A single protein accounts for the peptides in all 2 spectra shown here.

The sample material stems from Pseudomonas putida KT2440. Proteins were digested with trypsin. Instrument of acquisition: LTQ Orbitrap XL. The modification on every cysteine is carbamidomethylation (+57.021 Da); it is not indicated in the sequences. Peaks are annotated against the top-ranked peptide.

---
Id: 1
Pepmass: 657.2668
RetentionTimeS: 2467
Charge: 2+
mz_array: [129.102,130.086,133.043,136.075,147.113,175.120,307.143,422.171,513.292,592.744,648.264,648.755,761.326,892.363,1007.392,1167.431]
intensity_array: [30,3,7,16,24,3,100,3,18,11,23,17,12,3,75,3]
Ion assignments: 307.143 -> y2, 1007.392 -> b9, 129.102 -> y1-H2O, 147.113 -> y1, 648.264 -> parent-H2O 2+, 648.755 -> parent-NH3 2+, 761.326 -> b7, 592.744 -> y10 2+, 133.043 -> imm C(cam), 130.086 -> y1-NH3, 1167.431 -> b10, 892.363 -> b8, 422.171 -> y3
Match: ERTGEGMMDCK 99%

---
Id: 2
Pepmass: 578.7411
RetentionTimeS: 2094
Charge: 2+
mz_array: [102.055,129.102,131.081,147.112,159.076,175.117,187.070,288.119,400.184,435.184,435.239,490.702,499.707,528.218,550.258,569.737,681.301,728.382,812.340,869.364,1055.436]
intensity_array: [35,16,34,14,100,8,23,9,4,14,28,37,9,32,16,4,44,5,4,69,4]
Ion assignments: 159.076 -> b2, 869.364 -> y7, 681.301 -> y5, 490.702 -> y8-H2O 2+, 102.055 -> imm E, 131.081 -> a2, 528.218 -> y9 2+, 435.239 -> y3, 187.070 -> GE internal, 129.102 -> y1-H2O, 550.258 -> y4, 147.112 -> y1, 435.184 -> y7 2+, 499.707 -> y8 2+, 288.119 -> b3, 812.340 -> y6, 569.737 -> parent-H2O 2+, 1055.436 -> y9
Match: TGEGMMDCKK 99%

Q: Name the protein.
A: Elongation factor Ts (tsf, Q88MH9).

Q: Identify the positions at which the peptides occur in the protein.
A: ERTGEGMMDCK (14-24), TGEGMMDCKK (16-25).

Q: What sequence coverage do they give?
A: They cover 4% of the protein, 12 of its 287 residues.